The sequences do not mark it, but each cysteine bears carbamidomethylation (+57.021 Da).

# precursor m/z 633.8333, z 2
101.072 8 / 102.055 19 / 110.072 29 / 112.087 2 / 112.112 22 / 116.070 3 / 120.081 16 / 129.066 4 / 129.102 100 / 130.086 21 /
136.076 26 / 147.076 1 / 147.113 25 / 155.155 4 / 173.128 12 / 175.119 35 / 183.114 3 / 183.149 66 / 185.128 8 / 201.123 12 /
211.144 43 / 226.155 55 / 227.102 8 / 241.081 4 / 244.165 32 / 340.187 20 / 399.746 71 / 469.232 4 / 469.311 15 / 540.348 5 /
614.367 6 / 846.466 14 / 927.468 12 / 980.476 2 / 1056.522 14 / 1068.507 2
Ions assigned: y1 at 147.11, y2 at 244.17, y4 at 469.31, y5 at 540.35, y8 at 927.47, y9 at 1056.52, b2 at 211.14, b3 at 340.19, b4 at 469.23, y1-18 at 129.10, y1-17 at 130.09, y2-18 at 226.16, a1 at 112.11, a2 at 183.15, immonium E at 102.06
Match: (+26)-LAEEEEAPKPK [strong, 85%]
Mods: an acetaldehyde adduct on the N-terminus
Theoretical neutral mass: 1265.6503 Da
Matched intensity: 63%
Backbone bonds with an ion: 7 of 10
Protein's organism: Arabidopsis thaliana
Order not fixed by the main ion series: L1-A2, P8-K9

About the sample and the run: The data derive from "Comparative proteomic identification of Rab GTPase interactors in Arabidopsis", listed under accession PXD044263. Organism of origin: Arabidopsis thaliana. The sample: strain: Col-0; material: roots; treatment: naphthyl acetic acid; dose: 5 µM; time: 3 days after treatment (17 days growth); medium: 0.3x Murashige and Skoog, 1% sucrose, liquid; extract: anti-GFP co-immunoprecipitation of crosslinked microsomes. Proteins were digested with trypsin. The peptides were measured on Q Exactive.